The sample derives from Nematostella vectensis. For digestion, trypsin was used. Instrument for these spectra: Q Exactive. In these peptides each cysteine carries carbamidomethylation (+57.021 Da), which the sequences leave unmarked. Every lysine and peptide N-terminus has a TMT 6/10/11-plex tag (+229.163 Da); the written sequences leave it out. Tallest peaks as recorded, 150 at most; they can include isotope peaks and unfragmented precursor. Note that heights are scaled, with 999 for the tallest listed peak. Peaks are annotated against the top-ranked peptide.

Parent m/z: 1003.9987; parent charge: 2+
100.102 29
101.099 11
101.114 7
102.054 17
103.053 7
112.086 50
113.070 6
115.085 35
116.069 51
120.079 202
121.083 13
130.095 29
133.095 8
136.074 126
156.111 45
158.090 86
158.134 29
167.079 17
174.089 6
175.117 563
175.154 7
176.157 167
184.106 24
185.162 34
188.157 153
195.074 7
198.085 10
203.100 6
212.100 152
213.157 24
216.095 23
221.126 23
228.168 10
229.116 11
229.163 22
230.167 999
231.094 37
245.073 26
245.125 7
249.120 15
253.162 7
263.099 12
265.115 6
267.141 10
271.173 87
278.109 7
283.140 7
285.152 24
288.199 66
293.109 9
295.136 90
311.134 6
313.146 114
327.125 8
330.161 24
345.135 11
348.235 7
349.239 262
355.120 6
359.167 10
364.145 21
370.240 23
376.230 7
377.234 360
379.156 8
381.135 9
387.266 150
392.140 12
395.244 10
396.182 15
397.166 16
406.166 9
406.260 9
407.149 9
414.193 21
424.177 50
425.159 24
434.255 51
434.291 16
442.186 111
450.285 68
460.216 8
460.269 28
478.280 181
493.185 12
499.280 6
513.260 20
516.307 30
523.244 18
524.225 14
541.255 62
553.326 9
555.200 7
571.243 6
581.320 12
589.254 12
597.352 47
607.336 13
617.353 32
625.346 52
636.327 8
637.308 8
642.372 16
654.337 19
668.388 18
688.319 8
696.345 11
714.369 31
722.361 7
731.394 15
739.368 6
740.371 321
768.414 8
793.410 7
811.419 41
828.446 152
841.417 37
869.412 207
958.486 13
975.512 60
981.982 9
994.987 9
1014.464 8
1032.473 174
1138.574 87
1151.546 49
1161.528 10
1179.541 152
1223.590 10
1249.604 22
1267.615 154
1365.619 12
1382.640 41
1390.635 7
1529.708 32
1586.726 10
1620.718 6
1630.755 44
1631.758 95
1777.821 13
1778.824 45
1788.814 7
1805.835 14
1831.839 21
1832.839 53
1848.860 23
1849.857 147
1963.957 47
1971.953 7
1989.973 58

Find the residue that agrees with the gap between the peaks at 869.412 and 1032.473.
The gap is 163.061, which matches tyrosine (Y), residue mass 163.063.

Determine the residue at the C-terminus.
Arginine, written R.

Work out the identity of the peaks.
y1 175.117, y2 288.199, y3 387.266, y4 516.307, y5 617.353, y6 731.394, y7 828.446, y8 975.512, y9 1138.574, y10 1267.615, y11 1382.640, y12 1529.708, y13 1630.755, b1 377.234, b2 478.280, b3 625.346, b4 740.371, b5 869.412, b6 1032.473, b7 1179.541, b9 1390.635, b11 1620.718, y1-NH3 158.090, y2-NH3 271.173, y3-NH3 370.240, y4-NH3 499.280, y6-NH3 714.369, y7-NH3 811.419, y8-NH3 958.486, y10-H2O 1249.604, y11-NH3 1365.619, b2-H2O 460.269, b3-H2O 607.336, b4-H2O 722.361, b6-H2O 1014.464, b7-H2O 1161.528, a1 349.239, a2 450.285, a3 597.352, a5 841.417, a7 1151.546, p-H2O²⁺ 994.987, internal PN-CO 184.106, internal VL-CO 185.162, internal NT-H2O 198.085, internal TE-CO 203.100, internal PN 212.100, internal VL 213.157, internal NT 216.095, internal TF-CO 221.126, internal EV 229.116, internal TE 231.094, internal DE 245.073, internal FP 245.125, internal TF 249.120, internal FD 263.099, internal EY-CO 265.115, internal YF-CO 283.140, internal EY 293.109, internal PNT-H2O 295.136, internal YF 311.134, internal PNT 313.146, internal NTE-H2O 327.125, internal TEV 330.161, internal NTE 345.135, internal FPN 359.167, internal TFD 364.145, internal FDE 392.140, internal PNTE 442.186, internal FPNT 460.216, internal TFDE 493.185, internal PNTEV 541.255, internal FDEY 555.200, internal PNTEVL 654.337, immonium E 102.054, immonium R-NH3 112.086, immonium F 120.079, immonium Y 136.074, cleaved tag 230.167, immonium F M+1 121.083

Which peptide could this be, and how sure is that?
FTFDEYFPNTEVLR - 99%

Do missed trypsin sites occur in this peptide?
No.

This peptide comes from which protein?
VWFA domain-containing protein (NEMVEDRAFT_v1g207953, A7S7E3), residues 6698 to 6711.

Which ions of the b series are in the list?
b1, b2, b3, b4, b5, b6, b7, b9 and b11.